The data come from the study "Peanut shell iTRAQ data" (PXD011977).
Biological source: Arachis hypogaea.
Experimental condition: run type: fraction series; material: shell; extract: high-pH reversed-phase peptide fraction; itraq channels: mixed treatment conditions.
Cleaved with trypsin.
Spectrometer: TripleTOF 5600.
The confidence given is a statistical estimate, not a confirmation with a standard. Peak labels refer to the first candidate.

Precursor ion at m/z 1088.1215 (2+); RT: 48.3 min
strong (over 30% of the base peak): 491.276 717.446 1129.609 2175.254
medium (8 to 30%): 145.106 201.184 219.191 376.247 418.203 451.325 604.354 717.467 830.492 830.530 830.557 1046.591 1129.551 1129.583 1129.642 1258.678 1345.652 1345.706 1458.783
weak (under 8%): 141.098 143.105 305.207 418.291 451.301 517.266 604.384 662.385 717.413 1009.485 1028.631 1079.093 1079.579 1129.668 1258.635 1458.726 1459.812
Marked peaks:
- 418.203: y3 +NER
- 517.266: y4 +V
- 1129.609: y10
- 1258.635: y11 +E
- 1345.652: y12 +S
- 1458.783: y13 +I
- 376.247: b1 +[iTRAQ8plex]-A
- 491.276: b2 +D
- 604.354: b3 +I
- 717.446: b4 +L
- 830.530: b5 +I
- 1046.591: b7 +SE
- 1079.093: parent-H2O 2+
- 1079.579: parent-NH3 2+
ID: [iTRAQ8plex]-ADILISEPMGTLLVNER
Probability correct: 99%
Lower-ranked matches: -
Chemical formula: C88[13C]7H163N24[15N]O30S
Calculated monoisotopic mass: 2174.1924 Da
Matched intensity: 45%
Backbone bonds with an ion: 9 of 16
Precursor neutral mass: 2174.228 Da
Residues whose order the peaks leave open: P8-L13, N15-R17